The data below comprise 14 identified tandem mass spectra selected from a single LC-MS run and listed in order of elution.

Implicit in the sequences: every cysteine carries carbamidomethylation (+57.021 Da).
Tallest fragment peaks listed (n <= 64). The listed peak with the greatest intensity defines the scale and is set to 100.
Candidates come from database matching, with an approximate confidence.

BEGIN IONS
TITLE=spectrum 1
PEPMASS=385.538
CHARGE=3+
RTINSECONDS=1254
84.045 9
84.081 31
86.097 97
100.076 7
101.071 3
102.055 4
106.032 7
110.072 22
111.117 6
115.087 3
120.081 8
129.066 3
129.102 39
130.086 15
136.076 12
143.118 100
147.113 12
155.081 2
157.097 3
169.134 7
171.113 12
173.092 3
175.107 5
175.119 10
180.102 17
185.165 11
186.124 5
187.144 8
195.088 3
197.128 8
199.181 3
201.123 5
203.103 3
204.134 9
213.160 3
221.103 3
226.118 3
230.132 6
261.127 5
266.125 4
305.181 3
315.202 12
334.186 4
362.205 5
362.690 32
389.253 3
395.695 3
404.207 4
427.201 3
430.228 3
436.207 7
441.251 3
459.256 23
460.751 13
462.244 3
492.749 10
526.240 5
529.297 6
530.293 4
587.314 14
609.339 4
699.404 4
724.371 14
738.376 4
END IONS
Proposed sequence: GILM(+15.99)HGAPGTGK - high
Elemental formula: C49H83N15O15S | Order not fixed by the main ion series: G1-I2
Annotation:
m/z 84.08: imm(K-NH3)
m/z 86.10: imm(L/I)
m/z 101.07: int. GA-CO
m/z 110.07: imm(H)
m/z 129.07: int. GA
m/z 129.10: y1-H2O+
m/z 130.09: y1-NH3+
m/z 143.12: a2+
m/z 147.11: y1+
m/z 155.08: int. PG
m/z 171.11: b2+
m/z 173.09: y4-NH3++
m/z 186.12: y2-H2O+
m/z 195.09: int. HG
m/z 204.13: y2+
m/z 226.12: int. GAP
m/z 230.13: y5++
m/z 261.13: int. LM(+15.99)
m/z 266.13: int. HGA
m/z 305.18: y3+
m/z 362.21: y4+
m/z 362.69: y8++
m/z 404.21: y9-CH4SO++
m/z 427.20: y9-H2O++
m/z 436.21: y9++
m/z 459.26: y5+
m/z 460.75: y10-CH4SO++
m/z 492.75: y10++
m/z 530.29: y6+
m/z 587.31: y7+
m/z 724.37: y8+

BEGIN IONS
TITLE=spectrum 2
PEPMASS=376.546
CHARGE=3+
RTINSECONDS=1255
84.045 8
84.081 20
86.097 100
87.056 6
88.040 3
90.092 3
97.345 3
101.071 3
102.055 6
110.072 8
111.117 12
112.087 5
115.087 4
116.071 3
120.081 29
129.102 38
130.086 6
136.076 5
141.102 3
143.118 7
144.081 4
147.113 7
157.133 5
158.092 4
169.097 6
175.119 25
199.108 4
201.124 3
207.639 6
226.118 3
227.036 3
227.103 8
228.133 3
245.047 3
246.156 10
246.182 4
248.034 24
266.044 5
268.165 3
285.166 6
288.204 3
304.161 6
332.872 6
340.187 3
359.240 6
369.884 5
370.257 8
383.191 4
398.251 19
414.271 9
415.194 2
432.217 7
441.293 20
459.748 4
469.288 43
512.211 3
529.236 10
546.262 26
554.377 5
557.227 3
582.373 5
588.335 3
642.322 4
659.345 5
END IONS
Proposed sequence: RAGLALNQER - high
Elemental formula: C46H82N18O15 | Order not fixed by the main ion series: R1-G3
Annotation:
m/z 84.05: imm(E-H2O)
m/z 86.10: imm(L/I)
m/z 87.06: imm(N)
m/z 101.07: imm(Q)
m/z 102.06: imm(E)
m/z 112.09: imm(R-NH3)
m/z 158.09: y1-NH3+
m/z 175.12: y1+
m/z 228.13: int. LN
m/z 285.17: b3+
m/z 304.16: y2+
m/z 370.26: a4+
m/z 398.25: b4+
m/z 415.19: y3-NH3+
m/z 432.22: y3+
m/z 441.29: a5+
m/z 469.29: b5+
m/z 529.24: y4-NH3+
m/z 546.26: y4+
m/z 554.38: a6+
m/z 582.37: b6+
m/z 642.32: y5-NH3+
m/z 659.35: y5+

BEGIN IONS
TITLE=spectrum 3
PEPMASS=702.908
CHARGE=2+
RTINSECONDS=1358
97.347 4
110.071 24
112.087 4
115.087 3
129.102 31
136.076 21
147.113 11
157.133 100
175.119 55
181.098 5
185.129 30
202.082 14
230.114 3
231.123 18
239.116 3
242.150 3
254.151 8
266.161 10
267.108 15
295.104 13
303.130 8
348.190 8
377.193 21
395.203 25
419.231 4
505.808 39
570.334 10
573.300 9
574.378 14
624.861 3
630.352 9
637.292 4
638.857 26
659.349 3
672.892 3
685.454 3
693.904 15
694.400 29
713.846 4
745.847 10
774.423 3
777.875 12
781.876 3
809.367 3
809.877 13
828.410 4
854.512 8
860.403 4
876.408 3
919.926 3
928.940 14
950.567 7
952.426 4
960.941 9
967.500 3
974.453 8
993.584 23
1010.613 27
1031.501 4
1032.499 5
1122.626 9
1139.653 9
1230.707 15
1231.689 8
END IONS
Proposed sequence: KHEPVAIGRLER - fairly high
Elemental formula: C61H105N21O17 | Order not fixed by the main ion series: P4-E11
Annotation:
m/z 110.07: imm(H)
m/z 112.09: imm(R-NH3)
m/z 157.13: int. AI-CO
m/z 175.12: y1+
m/z 185.13: int. AI
m/z 239.12: int. HE-CO
m/z 242.15: int. AIG
m/z 266.16: b2+
m/z 267.11: int. HE
m/z 377.19: b3-H2O+
m/z 395.20: b3+
m/z 505.81: y9++
m/z 570.33: y10++
m/z 630.35: y11-NH3++
m/z 638.86: y11++
m/z 693.90: p-H2O++
m/z 694.40: p-NH3++
m/z 993.58: y9-NH3+
m/z 1010.61: y9+
m/z 1122.63: y10-NH3+
m/z 1139.65: y10+
m/z 1230.71: b11+

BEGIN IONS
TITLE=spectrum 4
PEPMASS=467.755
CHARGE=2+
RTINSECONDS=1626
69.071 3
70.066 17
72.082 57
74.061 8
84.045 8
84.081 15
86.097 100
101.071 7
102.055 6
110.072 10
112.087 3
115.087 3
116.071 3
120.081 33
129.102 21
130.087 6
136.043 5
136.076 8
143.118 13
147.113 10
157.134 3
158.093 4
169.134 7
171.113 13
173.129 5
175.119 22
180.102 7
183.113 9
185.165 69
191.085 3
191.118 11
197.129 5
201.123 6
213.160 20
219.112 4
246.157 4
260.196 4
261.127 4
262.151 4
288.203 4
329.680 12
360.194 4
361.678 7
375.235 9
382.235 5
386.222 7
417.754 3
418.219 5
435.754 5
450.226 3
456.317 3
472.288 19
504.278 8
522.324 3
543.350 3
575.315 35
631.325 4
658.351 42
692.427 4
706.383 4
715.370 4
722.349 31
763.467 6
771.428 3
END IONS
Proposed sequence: VIM(+15.99)AELSR - high
Elemental formula: C39H71N11O13S | Order not fixed by the main ion series: none
Annotation:
m/z 72.08: imm(V)
m/z 84.05: imm(E-H2O)
m/z 86.10: imm(L/I)
m/z 102.06: imm(E)
m/z 112.09: imm(R-NH3)
m/z 158.09: y1-NH3+
m/z 173.13: int. LS-CO
m/z 175.12: y1+
m/z 183.11: int. LS-H2O
m/z 185.17: a2+
m/z 201.12: int. LS
m/z 213.16: b2+
m/z 261.13: int. IM(+15.99)
m/z 262.15: y2+
m/z 329.68: y6-CH4SO++
m/z 360.19: b3+
m/z 361.68: y6++
m/z 375.24: y3+
m/z 386.22: y7-CH4SO++
m/z 418.22: y7++
m/z 435.75: p-CH4SO++
m/z 504.28: y4+
m/z 575.32: y5+
m/z 658.35: y6-CH4SO+
m/z 722.35: y6+

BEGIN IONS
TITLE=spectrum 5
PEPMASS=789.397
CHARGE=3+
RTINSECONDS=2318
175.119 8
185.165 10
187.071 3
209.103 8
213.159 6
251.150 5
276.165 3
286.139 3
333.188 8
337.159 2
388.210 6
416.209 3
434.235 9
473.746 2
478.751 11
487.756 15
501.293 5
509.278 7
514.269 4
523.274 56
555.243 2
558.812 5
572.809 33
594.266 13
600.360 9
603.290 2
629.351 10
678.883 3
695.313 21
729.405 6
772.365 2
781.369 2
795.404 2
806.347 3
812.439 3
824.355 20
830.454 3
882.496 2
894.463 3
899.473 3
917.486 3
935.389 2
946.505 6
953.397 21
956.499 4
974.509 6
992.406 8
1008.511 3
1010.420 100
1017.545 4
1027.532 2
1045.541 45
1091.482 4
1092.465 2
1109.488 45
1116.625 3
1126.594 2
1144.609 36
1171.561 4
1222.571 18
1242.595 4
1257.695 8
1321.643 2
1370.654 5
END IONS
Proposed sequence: LHHLVETSGAVIVGEETCTGTR - high
Elemental formula: C99H164N30O35S | Order not fixed by the main ion series: L1-H2
Annotation:
m/z 175.12: y1+
m/z 185.17: int. LV-CO
m/z 187.07: int. GE
m/z 213.16: int. LV
m/z 251.15: b2+
m/z 276.17: y2+
m/z 286.14: int. VGE
m/z 333.19: y3+
m/z 388.21: b3+
m/z 434.24: y4+
m/z 478.75: b9-H2O++
m/z 487.76: b9++
m/z 501.29: b4+
m/z 514.27: b10-H2O++
m/z 523.27: b10++
m/z 555.24: y10++
m/z 572.81: b11++
m/z 594.27: y5+
m/z 600.36: b5+
m/z 629.35: b12++
m/z 678.88: b13++
m/z 695.31: y6+
m/z 729.41: b6+
m/z 806.35: y7-H2O+
m/z 812.44: b7-H2O+
m/z 824.36: y7+
m/z 830.45: b7+
m/z 899.47: b8-H2O+
m/z 917.49: b8+
m/z 935.39: y8-H2O+
m/z 946.51: a9+
m/z 953.40: y8+
m/z 956.50: b9-H2O+
m/z 974.51: b9+
m/z 992.41: y9-H2O+
m/z 1010.42: y9+
m/z 1017.55: a10+
m/z 1027.53: b10-H2O+
m/z 1045.54: b10+
m/z 1091.48: y10-H2O+
m/z 1092.47: y10-NH3+
m/z 1109.49: y10+
m/z 1126.59: b11-H2O+
m/z 1144.61: b11+
m/z 1222.57: y11+
m/z 1257.70: b12+
m/z 1321.64: y12+

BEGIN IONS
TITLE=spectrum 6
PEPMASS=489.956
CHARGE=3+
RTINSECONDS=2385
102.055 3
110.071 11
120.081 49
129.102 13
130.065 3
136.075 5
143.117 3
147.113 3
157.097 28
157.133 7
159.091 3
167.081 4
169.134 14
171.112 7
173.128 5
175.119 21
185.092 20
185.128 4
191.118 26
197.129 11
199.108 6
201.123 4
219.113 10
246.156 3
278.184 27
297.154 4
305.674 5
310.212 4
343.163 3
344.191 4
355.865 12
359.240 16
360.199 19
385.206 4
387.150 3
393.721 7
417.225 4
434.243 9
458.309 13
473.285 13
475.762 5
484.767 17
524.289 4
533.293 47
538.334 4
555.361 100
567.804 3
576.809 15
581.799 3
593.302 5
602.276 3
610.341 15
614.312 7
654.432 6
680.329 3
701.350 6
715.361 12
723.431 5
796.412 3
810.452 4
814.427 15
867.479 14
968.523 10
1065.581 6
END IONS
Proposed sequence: ISKQEEVVPVLAR - high
Elemental formula: C65H114N18O20 | Order not fixed by the main ion series: I1-S2, K3-E6
Annotation:
m/z 102.06: imm(E)
m/z 173.13: a2+
m/z 175.12: y1+
m/z 201.12: b2+
m/z 246.16: y2+
m/z 278.18: y5++
m/z 310.21: int. PVL
m/z 344.19: int. SKQ
m/z 359.24: y3+
m/z 387.15: int. QEE
m/z 458.31: y4+
m/z 538.33: y5-NH3+
m/z 555.36: y5+
m/z 654.43: y6+
m/z 715.36: b6+
m/z 796.41: b7-H2O+
m/z 814.43: b7+
Another precursor seems to contribute: FAPSPTGSLHIGGAR/3 at m/z 489.93, with b2+ 219.11, y4+ 360.20, y5+ 473.29, y6+ 610.34, y8+ 810.45, y9+ 867.48, y10+ 968.52, y11+ 1065.58

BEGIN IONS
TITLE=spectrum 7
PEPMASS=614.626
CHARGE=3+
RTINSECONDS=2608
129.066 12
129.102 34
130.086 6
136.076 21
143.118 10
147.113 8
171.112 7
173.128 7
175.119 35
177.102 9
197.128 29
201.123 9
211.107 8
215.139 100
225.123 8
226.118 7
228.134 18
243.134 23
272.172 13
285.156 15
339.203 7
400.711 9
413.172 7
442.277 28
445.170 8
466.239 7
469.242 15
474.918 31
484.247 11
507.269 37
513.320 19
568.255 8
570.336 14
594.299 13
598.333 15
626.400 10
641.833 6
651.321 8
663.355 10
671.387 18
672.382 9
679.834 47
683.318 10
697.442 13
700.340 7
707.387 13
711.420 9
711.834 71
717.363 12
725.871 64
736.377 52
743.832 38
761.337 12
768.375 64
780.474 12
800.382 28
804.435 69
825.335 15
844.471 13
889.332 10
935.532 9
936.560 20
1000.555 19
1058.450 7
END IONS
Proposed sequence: EILGGVRVEPCYM(+15.99)M(+15.99)R - fairly high
Elemental formula: C77H128N22O24S3 | Order not fixed by the main ion series: E1-I2, G4-E9, P10-M14
Annotation:
m/z 136.08: imm(Y)
m/z 175.12: y1+
m/z 215.14: a2+
m/z 225.12: b2-H2O+
m/z 243.13: b2+
m/z 413.17: y6-CH4SO++
m/z 445.17: y6++
m/z 568.26: y4-CH4SO+
m/z 711.83: y12-CH4SO++
m/z 743.83: y12++
m/z 768.38: y13-CH4SO++
m/z 800.38: y13++
m/z 825.34: y6-CH4SO+
m/z 889.33: y6+
m/z 935.53: b9-H2O+
Another precursor seems to contribute: VQGVM(+15.99)AIAPLGR/2 at m/z 614.35, with b2+ 228.13, b3+ 285.16, y4+ 442.28, y6+ 626.40, y8+ 844.47, y10+ 1000.56

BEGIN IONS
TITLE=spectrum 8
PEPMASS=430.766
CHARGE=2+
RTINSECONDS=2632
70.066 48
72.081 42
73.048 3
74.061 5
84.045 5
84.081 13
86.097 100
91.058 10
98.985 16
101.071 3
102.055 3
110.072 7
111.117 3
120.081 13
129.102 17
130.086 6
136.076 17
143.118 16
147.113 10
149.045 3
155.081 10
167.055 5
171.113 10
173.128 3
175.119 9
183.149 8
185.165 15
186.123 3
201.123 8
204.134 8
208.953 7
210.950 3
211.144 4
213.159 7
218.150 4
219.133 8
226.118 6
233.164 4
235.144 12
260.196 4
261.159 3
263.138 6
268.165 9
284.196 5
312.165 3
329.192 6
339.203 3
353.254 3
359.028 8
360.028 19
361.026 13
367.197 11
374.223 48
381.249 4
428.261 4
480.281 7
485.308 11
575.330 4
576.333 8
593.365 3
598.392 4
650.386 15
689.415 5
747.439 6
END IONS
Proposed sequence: LPGIIYGK - high
Elemental formula: C42H69N9O10 | Order not fixed by the main ion series: none
Annotation:
m/z 70.07: imm(P)
m/z 84.08: imm(K-NH3)
m/z 86.10: imm(L/I)
m/z 129.10: y1-H2O+
m/z 130.09: y1-NH3+
m/z 136.08: imm(Y)
m/z 143.12: int. GI-CO
m/z 147.11: y1+
m/z 155.08: int. PG
m/z 171.11: int. GI
m/z 183.15: a2+
m/z 186.12: y2-H2O+
m/z 204.13: y2+
m/z 211.14: b2+
m/z 268.17: b3+
m/z 284.20: int. GII
m/z 353.25: a4+
m/z 367.20: y3+
m/z 374.22: y7++
m/z 381.25: b4+
m/z 480.28: y4+
m/z 576.33: y5-NH3+
m/z 593.37: y5+
m/z 650.39: y6+
m/z 747.44: y7+

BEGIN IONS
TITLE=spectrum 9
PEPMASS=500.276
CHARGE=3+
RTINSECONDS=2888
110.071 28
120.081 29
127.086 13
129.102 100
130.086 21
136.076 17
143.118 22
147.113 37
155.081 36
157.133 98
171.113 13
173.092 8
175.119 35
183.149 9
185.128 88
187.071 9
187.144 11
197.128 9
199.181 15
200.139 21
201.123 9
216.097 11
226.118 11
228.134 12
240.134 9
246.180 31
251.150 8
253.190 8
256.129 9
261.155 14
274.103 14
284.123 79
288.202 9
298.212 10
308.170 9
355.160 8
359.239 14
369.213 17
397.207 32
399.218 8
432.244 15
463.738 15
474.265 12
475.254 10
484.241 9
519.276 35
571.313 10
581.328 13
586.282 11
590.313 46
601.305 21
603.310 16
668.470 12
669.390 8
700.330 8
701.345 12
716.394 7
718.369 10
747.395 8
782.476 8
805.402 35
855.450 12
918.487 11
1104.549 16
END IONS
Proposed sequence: ALLPGEISQASGEVK - high
Elemental formula: C65H111N17O23 | Order not fixed by the main ion series: A1-L2, G5-E6, G12-E13
Annotation:
m/z 129.10: y1-H2O+
m/z 130.09: y1-NH3+
m/z 147.11: y1+
m/z 157.13: a2+
m/z 185.13: b2+
m/z 216.10: int. ASG
m/z 246.18: y2+
m/z 274.10: int. SGE
m/z 284.12: int. PGE
m/z 298.21: b3+
m/z 397.21: int. LPGE
m/z 432.24: y4+
m/z 484.24: int. PGEIS
m/z 519.28: y5+
m/z 581.33: b6+
m/z 590.31: y6+
m/z 601.31: y12++
m/z 701.35: y7-NH3+
m/z 718.37: y7+
m/z 805.40: y8+
m/z 918.49: y9+
m/z 1104.55: y11+
Another precursor seems to contribute: LAEKLNLLQDVNK/3 at m/z 499.96, with y2+ 261.16, y4+ 475.25, y5+ 603.31, b6+ 669.39, y6+ 716.39, b7+ 782.48

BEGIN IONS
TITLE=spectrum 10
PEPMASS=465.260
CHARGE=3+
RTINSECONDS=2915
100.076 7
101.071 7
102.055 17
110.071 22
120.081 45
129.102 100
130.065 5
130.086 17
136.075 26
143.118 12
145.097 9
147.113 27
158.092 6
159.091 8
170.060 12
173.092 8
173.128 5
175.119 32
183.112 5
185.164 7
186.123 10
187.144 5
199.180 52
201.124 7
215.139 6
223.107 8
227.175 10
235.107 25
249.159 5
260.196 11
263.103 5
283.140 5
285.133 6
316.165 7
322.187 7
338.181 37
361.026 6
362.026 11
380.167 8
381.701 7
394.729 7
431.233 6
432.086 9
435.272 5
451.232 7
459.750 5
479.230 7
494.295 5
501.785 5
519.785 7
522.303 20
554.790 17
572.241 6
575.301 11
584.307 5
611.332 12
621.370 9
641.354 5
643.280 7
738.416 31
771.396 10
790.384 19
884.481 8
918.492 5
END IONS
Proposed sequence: LIEDGKPFAYLK - high
Elemental formula: C67H104N14O18 | Order not fixed by the main ion series: D4-K6, P7-F8, A9-Y10
Annotation:
m/z 102.06: imm(E)
m/z 120.08: imm(F)
m/z 129.10: y1-H2O+
m/z 130.09: y1-NH3+
m/z 136.08: imm(Y)
m/z 147.11: y1+
m/z 199.18: a2+
m/z 227.18: b2+
m/z 260.20: y2+
m/z 316.17: int. PFA
m/z 479.23: int. PFAY
m/z 494.30: y4+
m/z 519.79: y9++
m/z 575.30: y10-H2O++
m/z 584.31: y10++
m/z 738.42: y6+
Another precursor seems to contribute: HFESAAEVSLFR/3 at m/z 464.90, with y1+ 175.12, b2+ 285.13, y2+ 322.19, y3+ 435.27, y4+ 522.30, b5+ 572.24, y5+ 621.37, b6+ 643.28

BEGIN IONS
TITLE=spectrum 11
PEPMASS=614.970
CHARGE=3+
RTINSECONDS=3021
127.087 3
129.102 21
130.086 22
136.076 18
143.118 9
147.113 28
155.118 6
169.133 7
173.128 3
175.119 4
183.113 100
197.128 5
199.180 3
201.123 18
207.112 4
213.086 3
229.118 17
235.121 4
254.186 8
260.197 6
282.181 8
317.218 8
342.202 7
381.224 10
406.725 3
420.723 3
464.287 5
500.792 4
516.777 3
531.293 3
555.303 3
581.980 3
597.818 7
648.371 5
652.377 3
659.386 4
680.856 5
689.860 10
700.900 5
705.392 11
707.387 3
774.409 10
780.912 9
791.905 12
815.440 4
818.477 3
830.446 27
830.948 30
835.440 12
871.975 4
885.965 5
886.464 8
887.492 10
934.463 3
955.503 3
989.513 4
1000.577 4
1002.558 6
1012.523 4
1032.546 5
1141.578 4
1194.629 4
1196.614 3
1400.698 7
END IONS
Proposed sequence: VETGDSIYYYASIPHK - fairly high
Elemental formula: C85H123N19O27 | Order not fixed by the main ion series: V1-E2, T3-Y9, A11-I13, P14-H15
Annotation:
m/z 129.10: y1-H2O+
m/z 130.09: y1-NH3+
m/z 136.08: imm(Y)
m/z 147.11: y1+
m/z 201.12: a2+
m/z 229.12: b2+
m/z 381.22: y3+
m/z 652.38: y6+
m/z 815.44: y7+

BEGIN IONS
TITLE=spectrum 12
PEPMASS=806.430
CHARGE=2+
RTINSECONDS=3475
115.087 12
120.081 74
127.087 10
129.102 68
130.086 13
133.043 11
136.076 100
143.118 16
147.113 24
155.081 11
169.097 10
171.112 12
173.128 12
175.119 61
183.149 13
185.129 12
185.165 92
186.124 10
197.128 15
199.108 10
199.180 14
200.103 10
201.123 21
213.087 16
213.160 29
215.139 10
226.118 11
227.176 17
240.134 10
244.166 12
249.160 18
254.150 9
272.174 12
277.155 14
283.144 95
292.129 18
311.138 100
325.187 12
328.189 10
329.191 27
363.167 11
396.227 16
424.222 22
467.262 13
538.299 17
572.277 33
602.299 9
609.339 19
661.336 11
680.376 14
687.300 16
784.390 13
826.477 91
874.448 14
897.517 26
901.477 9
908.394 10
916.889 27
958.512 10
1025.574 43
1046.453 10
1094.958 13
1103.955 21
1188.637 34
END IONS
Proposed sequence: FYLYGAAPGVAAAAAAK - fairly high
Elemental formula: C77H114N18O20 | Order not fixed by the main ion series: F1-Y2, G5-A6, P8-A16
Annotation:
m/z 120.08: imm(F)
m/z 127.09: int. PG-CO
m/z 129.10: y1-H2O+
m/z 130.09: y1-NH3+
m/z 136.08: imm(Y)
m/z 143.12: int. VA-CO
m/z 147.11: y1+
m/z 155.08: int. PG
m/z 169.10: int. AP
m/z 171.11: int. VA
m/z 200.10: int. GAA
m/z 201.12: y2-NH3+
m/z 226.12: int. APG
m/z 240.13: int. AAP
m/z 249.16: int. YL-CO
m/z 254.15: int. PGV
m/z 277.16: int. YL
m/z 283.14: a2+
m/z 292.13: int. YGA
m/z 311.14: b2+
m/z 325.19: int. APGV
m/z 328.19: y8-NH3++
m/z 363.17: int. YGAA
m/z 396.23: a3+
m/z 424.22: b3+
m/z 467.26: int. PGVAAA
m/z 826.48: y10+
m/z 897.52: y11+
m/z 1025.57: y13+
m/z 1188.64: y14+

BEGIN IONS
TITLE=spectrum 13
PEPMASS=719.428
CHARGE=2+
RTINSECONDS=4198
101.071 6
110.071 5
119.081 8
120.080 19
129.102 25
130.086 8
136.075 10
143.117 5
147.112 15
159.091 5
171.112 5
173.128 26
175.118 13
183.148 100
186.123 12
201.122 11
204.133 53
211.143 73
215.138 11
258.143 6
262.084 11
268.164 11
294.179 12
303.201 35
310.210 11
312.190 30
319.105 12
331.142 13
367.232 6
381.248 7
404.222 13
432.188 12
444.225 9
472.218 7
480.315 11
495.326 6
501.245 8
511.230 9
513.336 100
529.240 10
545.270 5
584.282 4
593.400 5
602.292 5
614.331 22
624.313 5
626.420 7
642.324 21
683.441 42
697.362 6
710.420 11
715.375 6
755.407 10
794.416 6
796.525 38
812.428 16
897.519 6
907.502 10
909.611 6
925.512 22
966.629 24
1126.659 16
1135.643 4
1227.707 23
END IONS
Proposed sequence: PLTCGIIGLPLVGK - high
Elemental formula: C66H116N16O17S | Order not fixed by the main ion series: P1-L2, P10-L11
Annotation:
m/z 129.10: y1-H2O+
m/z 130.09: y1-NH3+
m/z 143.12: int. GI-CO
m/z 147.11: y1+
m/z 171.11: int. GI
m/z 183.15: a2+
m/z 186.12: y2-H2O+
m/z 204.13: y2+
m/z 211.14: b2+
m/z 215.14: int. LT
m/z 262.08: int. TC
m/z 268.16: int. GLP
m/z 294.18: b3-H2O+
m/z 303.20: y3+
m/z 310.21: int. PLV
m/z 312.19: b3+
m/z 319.11: int. TCG
m/z 331.14: int. CGI
m/z 367.23: int. PLVG
m/z 381.25: int. IGLP
m/z 432.19: int. LTCG
m/z 444.23: a4+
m/z 472.22: b4+
m/z 501.25: a5+
m/z 511.23: b5-H2O+
m/z 513.34: y5+
m/z 529.24: b5+
m/z 614.33: a6+
m/z 624.31: b6-H2O+
m/z 626.42: y6+
m/z 642.32: b6+
m/z 683.44: y7+
m/z 710.42: p-H2O++
m/z 755.41: b7+
m/z 794.42: b8-H2O+
m/z 796.53: y8+
m/z 812.43: b8+
m/z 897.52: a9+
m/z 907.50: b9-H2O+
m/z 909.61: y9+
m/z 925.51: b9+
m/z 966.63: y10+
m/z 1126.66: y11+
m/z 1135.64: b11+
m/z 1227.71: y12+

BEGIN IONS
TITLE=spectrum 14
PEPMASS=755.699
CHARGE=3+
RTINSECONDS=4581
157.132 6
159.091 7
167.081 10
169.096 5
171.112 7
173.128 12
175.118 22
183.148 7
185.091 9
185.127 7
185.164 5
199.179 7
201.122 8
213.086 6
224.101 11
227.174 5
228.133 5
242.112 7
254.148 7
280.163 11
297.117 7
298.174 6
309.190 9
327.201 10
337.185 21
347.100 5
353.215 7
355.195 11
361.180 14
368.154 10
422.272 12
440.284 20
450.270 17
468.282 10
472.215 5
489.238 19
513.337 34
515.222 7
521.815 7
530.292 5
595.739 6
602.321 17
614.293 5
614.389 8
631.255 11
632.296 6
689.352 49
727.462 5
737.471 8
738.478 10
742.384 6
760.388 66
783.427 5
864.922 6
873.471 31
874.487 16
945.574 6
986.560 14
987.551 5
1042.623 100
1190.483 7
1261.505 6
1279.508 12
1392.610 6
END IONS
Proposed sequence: EGAGAFVCGEETALLASIQGER - fairly high
Elemental formula: C95H153N27O35S | Order not fixed by the main ion series: E1-V7, C8-A13, G20-E21
Annotation:
m/z 175.12: y1+
m/z 297.12: b4-H2O+
m/z 347.10: int. CGE
m/z 361.18: y3+
m/z 368.15: b5-H2O+
m/z 472.22: y4-NH3+
m/z 489.24: y4+
m/z 515.22: b6-H2O+
m/z 602.32: y5+
m/z 614.29: b7-H2O+
m/z 632.30: b7+
m/z 689.35: y6+
m/z 742.38: y7-H2O+
m/z 760.39: y7+
m/z 873.47: y8+
m/z 986.56: y9+
m/z 1261.51: b13-H2O+
m/z 1279.51: b13+
m/z 1392.61: b14+
Another precursor seems to contribute: IGPSLPAFLTPGVLK/2 at m/z 755.46, with b2+ 171.11, b4+ 355.20, y5+ 513.34, y7+ 727.46, y9+ 945.57, y10+ 1042.62

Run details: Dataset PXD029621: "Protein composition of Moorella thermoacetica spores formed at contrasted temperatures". Sample organism: Moorella thermoacetica ATCC 39073. enzyme=trypsin. Mass spectrometer: Exactive Plus. Fragmentation method: HCD.